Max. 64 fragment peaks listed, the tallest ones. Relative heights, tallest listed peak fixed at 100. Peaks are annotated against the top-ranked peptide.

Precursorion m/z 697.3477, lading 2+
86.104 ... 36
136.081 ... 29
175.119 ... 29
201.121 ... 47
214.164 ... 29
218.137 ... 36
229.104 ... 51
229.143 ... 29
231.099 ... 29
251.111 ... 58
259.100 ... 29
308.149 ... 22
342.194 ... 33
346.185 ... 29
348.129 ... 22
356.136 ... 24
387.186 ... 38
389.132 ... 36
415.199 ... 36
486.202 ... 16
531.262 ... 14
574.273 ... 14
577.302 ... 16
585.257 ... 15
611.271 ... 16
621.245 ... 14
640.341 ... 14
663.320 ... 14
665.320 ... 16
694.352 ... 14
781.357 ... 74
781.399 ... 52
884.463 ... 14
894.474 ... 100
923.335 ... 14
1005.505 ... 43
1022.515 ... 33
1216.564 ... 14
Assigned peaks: 175.12 is y1, 231.10 is a2, 259.10 is b2, 415.20 is y3-NH3, 694.35 is y5, 781.40 is y6, 894.47 is y7, 1005.51 is y8-NH3, 1022.52 is y8
Putative IDs:
  EELQLSYVQER	0.99
PTMs: none
Precursor error: -5.5 ppm
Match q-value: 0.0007
Source protein: DNA 3'-5' helicase (AA973_06935, A0A1A9HAK7)
Measured neutral mass: 1392.681 Da
Stretches of unproven order: Y7-E10

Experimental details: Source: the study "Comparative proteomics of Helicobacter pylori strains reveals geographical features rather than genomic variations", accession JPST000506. The digest was prepared with trypsin.